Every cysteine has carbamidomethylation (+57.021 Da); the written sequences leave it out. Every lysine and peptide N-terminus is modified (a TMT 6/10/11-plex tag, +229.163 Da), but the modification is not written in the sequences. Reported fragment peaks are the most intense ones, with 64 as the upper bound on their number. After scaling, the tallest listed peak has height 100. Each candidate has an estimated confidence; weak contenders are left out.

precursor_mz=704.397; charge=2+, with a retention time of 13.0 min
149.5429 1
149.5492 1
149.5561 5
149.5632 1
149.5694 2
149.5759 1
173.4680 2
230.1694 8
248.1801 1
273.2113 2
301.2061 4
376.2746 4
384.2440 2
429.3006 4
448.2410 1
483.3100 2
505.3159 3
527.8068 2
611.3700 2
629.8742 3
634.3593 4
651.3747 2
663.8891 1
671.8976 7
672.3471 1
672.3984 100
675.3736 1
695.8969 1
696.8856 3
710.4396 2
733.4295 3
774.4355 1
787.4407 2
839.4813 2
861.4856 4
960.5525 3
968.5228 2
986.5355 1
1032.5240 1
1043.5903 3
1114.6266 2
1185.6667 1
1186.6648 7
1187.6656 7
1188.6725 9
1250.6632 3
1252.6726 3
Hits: {"AM(ox)VQVEEK": 0.90}
PTMs: oxidation on M2; Chemical formula: C55[13C]8H108N12[15N]2O19S; Calculated monoisotopic mass: 1406.7845 Da; Explained intensity: 67%; Bond coverage: 7 of 7; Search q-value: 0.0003; Neutral mass: 1406.779 Da; Stretches of unproven order: none
Peak annotations:
- 230.1694: cleaved tag
- 273.2113: a1
- 301.2061: b1
- 376.2746: y1
- 384.2440: b2-CH4SO
- 448.2410: b2
- 483.3100: b3-CH4SO
- 505.3159: y2
- 611.3700: b4-CH4SO
- 634.3593: y3
- 672.3984: parent-CH4SO^2+
- 675.3736: b4
- 710.4396: b5-CH4SO
- 733.4295: y4
- 774.4355: b5
- 839.4813: b6-CH4SO
- 861.4856: y5
- 960.5525: y6
- 968.5228: b7-CH4SO
- 1032.5240: b7
- 1043.5903: y7-CH4SO

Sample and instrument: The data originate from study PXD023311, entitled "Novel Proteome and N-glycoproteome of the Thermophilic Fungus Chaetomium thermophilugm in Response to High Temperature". Source organism: Thermochaetoides thermophila. Conditions of this sample: strain: CGMCC 3.17990; material: mycelium; medium: CCM medium; time: 3 days growth; temperature: 30, 50 and 55 °C mixed in one TMT set; fraction: 12. Digestion: trypsin. Spectra from Q Exactive Plus, fragmentation method HCD.